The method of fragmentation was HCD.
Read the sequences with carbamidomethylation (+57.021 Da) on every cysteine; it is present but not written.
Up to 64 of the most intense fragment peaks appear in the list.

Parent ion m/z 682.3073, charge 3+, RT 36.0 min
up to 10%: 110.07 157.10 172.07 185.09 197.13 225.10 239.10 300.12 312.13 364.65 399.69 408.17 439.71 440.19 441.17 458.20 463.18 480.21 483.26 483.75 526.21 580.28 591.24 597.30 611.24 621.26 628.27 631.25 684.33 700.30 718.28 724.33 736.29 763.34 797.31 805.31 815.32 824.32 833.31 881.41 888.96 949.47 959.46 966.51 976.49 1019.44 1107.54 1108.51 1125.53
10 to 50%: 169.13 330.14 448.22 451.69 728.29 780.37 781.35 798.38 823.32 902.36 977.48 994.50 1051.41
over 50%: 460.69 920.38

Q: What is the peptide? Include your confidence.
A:
#1 LGPSGANSGGPVMPSDYQHSS [99%]

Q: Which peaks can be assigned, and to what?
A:
| m/z | ion |
|---|---|
| 920.38 | y8 |
| 460.69 | y8^2 |
| 994.50 | b12 |
| 798.38 | b10 |
| 330.14 | y3 |
| 781.35 | b10-NH3 |
| 977.48 | b12-NH3 |
| 823.32 | y7 |
| 169.13 | internal PV-CO |
| 780.37 | b10-H2O |
| 1051.41 | y9 |
| 902.36 | y8-H2O |
| 451.69 | y8-H2O^2 |
| 976.49 | b12-H2O |
| 1125.53 | b13 |
| 591.24 | internal PSDYQ |
| 736.29 | y6 |
| 526.21 | y9^2 |
| 621.26 | y5 |
| 312.13 | y3-H2O |
| 110.07 | imm(H) |
| 300.12 | internal PSD |
| 966.51 | a12 |
| 185.09 | internal PS |
| 1108.51 | b13-NH3 |
| 805.31 | y7-H2O |
| 483.26 | b6 |
| 440.19 | y4-H2O |
| 718.28 | y6-H2O |
| 458.20 | y4 |
| 157.10 | internal PS-CO |
| 441.17 | y4-NH3 |
| 225.10 | internal HS |
| 580.28 | b7-NH3 |
| 197.13 | internal PV |
| 597.30 | b7 |
| 1107.54 | b13-H2O |
| 724.33 | b9-NH3 |
| 463.18 | internal PSDY |
| 684.33 | b8 |

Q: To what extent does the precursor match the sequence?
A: The m/z calculates to 682.3058, so the error is +2.2 ppm.

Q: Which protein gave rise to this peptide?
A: Cyclin-dependent kinase 19 (CDK19, Q9BWU1), residues 442 to 462.

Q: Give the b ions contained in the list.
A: b6, b7, b8, b10, b12 and b13.